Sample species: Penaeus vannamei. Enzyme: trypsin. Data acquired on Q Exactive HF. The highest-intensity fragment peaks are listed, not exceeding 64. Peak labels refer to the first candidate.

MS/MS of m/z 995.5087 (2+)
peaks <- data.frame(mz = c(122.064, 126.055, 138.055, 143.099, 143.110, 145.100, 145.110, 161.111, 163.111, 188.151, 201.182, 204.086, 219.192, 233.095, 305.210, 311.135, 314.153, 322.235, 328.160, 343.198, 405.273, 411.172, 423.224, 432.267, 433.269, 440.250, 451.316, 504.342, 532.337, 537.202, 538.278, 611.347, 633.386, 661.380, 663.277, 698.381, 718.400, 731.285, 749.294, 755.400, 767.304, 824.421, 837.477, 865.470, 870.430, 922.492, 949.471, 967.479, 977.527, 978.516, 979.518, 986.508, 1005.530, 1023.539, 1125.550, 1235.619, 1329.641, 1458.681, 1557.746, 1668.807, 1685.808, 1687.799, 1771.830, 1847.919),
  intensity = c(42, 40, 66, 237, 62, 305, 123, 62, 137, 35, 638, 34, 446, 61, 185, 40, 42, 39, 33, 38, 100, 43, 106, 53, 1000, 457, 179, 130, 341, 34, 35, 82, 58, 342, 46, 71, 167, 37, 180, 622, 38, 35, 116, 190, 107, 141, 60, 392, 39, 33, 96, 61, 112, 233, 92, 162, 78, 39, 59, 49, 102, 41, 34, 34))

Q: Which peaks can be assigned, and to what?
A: 451.316 y1 | 611.347 y2 | 698.381 y3 | 755.400 y4 | 870.430 y5 | 967.479 y6 | 1125.550 y8 | 1329.641 y10 | 1458.681 y11 | 1557.746 y12 | 433.269 b1 | 532.337 b2 | 661.380 b3 | 718.400 b4 | 865.470 b5 | 922.492 b6 | 1023.539 b7 | 1235.619 b9 | 949.471 y6-H2O | 1005.530 b7-H2O | 405.273 a1 | 504.342 a2 | 633.386 a3 | 837.477 a5 | 986.508 precursor-H2O++ | 305.210 tag ion

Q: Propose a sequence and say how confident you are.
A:
* [+304.2054]-QVEGFGTPN[+0.9840]GSC[+57.0215]K[+304.2054]: 99%

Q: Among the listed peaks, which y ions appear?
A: y1, y2, y3, y4, y5, y6, y8, y10, y11 and y12.

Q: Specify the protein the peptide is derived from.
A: Peptidyl-prolyl cis-trans isomerase (F1DS13), residues 141 to 153 (not unique: other genes encoding it, 1).

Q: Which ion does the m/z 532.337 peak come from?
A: Peak m/z 532.337 -> b2: the first 2 residues (QV), charge 1+.

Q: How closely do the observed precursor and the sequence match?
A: The calculated m/z equals 995.5116; accordingly, the error equals -2.9 ppm.